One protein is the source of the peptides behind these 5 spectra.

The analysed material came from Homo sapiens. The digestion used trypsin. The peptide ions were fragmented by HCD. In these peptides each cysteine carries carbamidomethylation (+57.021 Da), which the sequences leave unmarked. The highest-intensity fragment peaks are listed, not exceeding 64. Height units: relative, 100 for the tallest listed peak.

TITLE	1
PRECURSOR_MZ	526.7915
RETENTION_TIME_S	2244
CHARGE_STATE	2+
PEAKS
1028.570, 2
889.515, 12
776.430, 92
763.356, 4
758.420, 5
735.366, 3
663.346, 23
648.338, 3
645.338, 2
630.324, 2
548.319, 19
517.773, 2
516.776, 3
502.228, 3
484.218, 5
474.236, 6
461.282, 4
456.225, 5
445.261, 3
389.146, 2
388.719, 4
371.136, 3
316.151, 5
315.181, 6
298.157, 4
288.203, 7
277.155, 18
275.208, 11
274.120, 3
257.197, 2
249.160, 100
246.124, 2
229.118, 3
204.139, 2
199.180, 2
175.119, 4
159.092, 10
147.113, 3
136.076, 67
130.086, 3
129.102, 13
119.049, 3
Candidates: {"YILDSWKK": "99%"}
Ions assigned:
y1-H2O: 129.102
y1-NH3: 130.086
imm Y: 136.076
y1: 147.113
imm W: 159.092
int(LD): 229.118
int(SW-CO): 246.124
a2: 249.160
y2-H2O: 257.197
int(SW): 274.120
y2: 275.208
b2: 277.155
int(WK): 315.181
int(LDS): 316.151
int(DSW-H2O): 371.136
y6^2: 388.719
int(DSW): 389.146
y7^2: 445.261
y3: 461.282
int(LDSW): 502.228
y4: 548.319
y5-H2O: 645.338
y5: 663.346
y6-H2O: 758.420
y6: 776.430
y7: 889.515

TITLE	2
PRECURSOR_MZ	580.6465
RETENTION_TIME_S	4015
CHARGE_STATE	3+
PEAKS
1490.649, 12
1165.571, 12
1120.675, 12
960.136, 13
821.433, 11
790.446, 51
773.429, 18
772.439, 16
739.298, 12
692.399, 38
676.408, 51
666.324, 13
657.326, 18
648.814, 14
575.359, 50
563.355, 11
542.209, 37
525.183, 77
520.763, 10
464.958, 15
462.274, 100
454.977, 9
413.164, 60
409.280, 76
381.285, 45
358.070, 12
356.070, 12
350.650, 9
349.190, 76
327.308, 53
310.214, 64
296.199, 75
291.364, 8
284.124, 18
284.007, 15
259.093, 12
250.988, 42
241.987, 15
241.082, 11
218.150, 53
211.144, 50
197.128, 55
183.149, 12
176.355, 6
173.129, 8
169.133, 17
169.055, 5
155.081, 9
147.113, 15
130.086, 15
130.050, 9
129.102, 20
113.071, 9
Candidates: {"LPVVPGEEENTILMAK": "98%"}
Ions assigned:
y1-H2O: 129.102
y1-NH3: 130.086
y1: 147.113
int(PG): 155.081
int(PV-CO): 169.133
a2: 183.149
int(PV): 197.128
b2: 211.144
y2: 218.150
int(EE-H2O): 241.082
int(EE): 259.093
int(PGE): 284.124
int(PVV): 296.199
b3: 310.214
y3: 349.190
a4: 381.285
b4: 409.280
int(PGEE): 413.164
y4: 462.274
int(PGEEE): 542.209
b6: 563.355
y5: 575.359
y12-H2O^2: 657.326
y12^2: 666.324
y6: 676.408
b7: 692.399
y7-H2O: 772.439
y7-NH3: 773.429
y7: 790.446
b8: 821.433
b11: 1165.571

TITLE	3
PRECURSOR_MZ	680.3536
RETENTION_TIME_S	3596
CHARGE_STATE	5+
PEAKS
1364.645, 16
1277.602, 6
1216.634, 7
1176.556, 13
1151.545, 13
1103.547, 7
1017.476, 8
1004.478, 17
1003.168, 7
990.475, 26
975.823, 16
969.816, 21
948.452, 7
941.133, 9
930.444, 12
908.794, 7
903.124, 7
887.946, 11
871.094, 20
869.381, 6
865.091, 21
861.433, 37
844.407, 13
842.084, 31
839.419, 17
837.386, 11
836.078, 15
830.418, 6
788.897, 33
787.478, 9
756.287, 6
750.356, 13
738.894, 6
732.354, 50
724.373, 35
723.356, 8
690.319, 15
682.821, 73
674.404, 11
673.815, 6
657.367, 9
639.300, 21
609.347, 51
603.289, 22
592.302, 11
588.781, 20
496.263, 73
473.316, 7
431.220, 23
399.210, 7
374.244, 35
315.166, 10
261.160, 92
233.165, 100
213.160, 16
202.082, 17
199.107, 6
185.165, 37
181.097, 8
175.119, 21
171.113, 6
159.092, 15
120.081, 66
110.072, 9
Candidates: {"IFLVSNLSPARYDFPTLVSTWEHDLPSHR": "99%"}
Ions assigned:
imm H: 110.072
imm F: 120.081
imm W: 159.092
int(PT-CO): 171.113
y1: 175.119
int(PT-H2O): 181.097
int(LV-CO): 185.165
int(PT): 199.107
int(SN): 202.082
int(LV): 213.160
a2: 233.165
b2: 261.160
int(SNL): 315.166
b3: 374.244
y3: 399.210
y7^2: 431.220
b4: 473.316
y4: 496.263
y9^2: 588.781
y15^3: 592.302
int(PARYD): 603.289
y5: 609.347
y10^2: 639.300
b6-NH3: 657.367
y11-H2O^2: 673.815
y11^2: 682.821
y12-H2O^2: 723.356
y6: 724.373
y12^2: 732.354
b13^2: 738.894
int(PARYDF): 750.356
b7: 787.478
y13^2: 788.897
y14-H2O^2: 830.418
y14^2: 839.419
y21^3: 842.084
y7-NH3: 844.407
y7: 861.433
y22^3: 871.094
y15^2: 887.946
y23^3: 908.794
y25^3: 975.823
y8: 990.475
y9: 1176.556
y10: 1277.602
y11: 1364.645

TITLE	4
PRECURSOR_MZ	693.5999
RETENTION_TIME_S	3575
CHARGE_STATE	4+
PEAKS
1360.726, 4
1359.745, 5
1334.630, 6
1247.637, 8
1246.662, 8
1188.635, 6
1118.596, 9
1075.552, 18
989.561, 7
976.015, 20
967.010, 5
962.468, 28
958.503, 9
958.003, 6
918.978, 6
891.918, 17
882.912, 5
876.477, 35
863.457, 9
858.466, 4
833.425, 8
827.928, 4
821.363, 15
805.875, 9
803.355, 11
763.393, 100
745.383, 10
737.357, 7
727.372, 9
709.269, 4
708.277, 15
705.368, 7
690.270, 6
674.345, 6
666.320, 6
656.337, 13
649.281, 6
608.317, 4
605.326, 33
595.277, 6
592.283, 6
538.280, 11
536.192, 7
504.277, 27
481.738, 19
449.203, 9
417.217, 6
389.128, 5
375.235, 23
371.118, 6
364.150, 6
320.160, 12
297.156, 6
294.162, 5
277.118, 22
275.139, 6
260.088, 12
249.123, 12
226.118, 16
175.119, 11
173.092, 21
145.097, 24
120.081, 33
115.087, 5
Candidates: {"TAFESGDLPQAASHLQELLASTESIR": "99%"}
Ions assigned:
imm F: 120.081
a2: 145.097
b2: 173.092
y1: 175.119
int(PQ): 226.118
int(FE-CO): 249.123
int(SGD): 260.088
int(FE): 277.118
y5-H2O^2: 294.162
int(PQA): 297.156
b3: 320.160
int(FES): 364.150
y3: 375.235
int(ESGD): 389.128
b4: 449.203
y4: 504.277
int(PQAASH): 592.283
y5: 605.326
y6-H2O: 674.345
b7-H2O: 690.270
b7: 708.277
y7-H2O: 745.383
y7: 763.393
b8-H2O: 803.355
b8: 821.363
y8-H2O: 858.466
y16^2: 863.457
y8: 876.477
b17-H2O^2: 882.912
b17^2: 891.918
y17-NH3^2: 918.978
y18-H2O^2: 967.010
y18^2: 976.015
y9: 989.561
y10: 1118.596
y11: 1246.662
y12: 1359.745

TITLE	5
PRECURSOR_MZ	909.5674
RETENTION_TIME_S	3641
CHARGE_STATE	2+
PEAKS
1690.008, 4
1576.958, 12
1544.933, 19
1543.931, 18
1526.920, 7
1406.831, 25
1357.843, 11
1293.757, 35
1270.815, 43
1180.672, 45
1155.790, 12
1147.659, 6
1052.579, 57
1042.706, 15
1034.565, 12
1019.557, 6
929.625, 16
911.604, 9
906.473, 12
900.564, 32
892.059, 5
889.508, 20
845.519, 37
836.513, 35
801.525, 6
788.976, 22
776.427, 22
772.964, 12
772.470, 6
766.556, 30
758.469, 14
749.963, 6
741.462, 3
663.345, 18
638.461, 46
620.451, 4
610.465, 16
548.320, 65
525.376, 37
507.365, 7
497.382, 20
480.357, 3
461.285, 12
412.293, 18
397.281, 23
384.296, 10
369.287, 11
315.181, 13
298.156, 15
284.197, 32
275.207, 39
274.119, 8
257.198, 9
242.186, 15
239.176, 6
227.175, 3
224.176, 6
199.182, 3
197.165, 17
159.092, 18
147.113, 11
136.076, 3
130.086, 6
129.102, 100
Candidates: {"KLGLLLKYILDSWKK": "99%"}
Ions assigned:
y1-H2O: 129.102
y1-NH3: 130.086
imm Y: 136.076
y1: 147.113
imm W: 159.092
int(LL-CO): 199.182
b2-H2O: 224.176
int(LL): 227.175
b2: 242.186
y2-H2O: 257.198
int(SW): 274.119
y2: 275.207
int(LGL): 284.197
int(WK): 315.181
a4: 384.296
int(LGLL): 397.281
b4: 412.293
y3: 461.285
a5: 497.382
b5-H2O: 507.365
b5: 525.376
y4: 548.320
a6: 610.465
b6-H2O: 620.451
b6: 638.461
y5: 663.345
b7: 766.556
b13^2: 772.470
y6: 776.427
y13^2: 788.976
b14^2: 836.513
y14^2: 845.519
y7: 889.508
parent-H2O^2: 900.564
b8-H2O: 911.604
b8: 929.625
y8-H2O: 1034.565
b9: 1042.706
y8: 1052.579
b10: 1155.790
y9: 1180.672
b11: 1270.815
y10: 1293.757
b12: 1357.843
y11: 1406.831
b13: 1543.931
b13 isotope: 1544.933
y13: 1576.958

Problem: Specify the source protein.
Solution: Interferon-inducible GTPase 5 (IRGC, Q6NXR0).

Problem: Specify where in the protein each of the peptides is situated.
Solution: LPVVPGEEENTILMAK (6-21), TAFESGDLPQAASHLQELLASTESIR (29-54), IFLVSNLSPARYDFPTLVSTWEHDLPSHR (212-240), KLGLLLKYILDSWKK (443-457), YILDSWKK (450-457).

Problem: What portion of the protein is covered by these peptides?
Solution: Of 463 residues, they cover 86 (19%).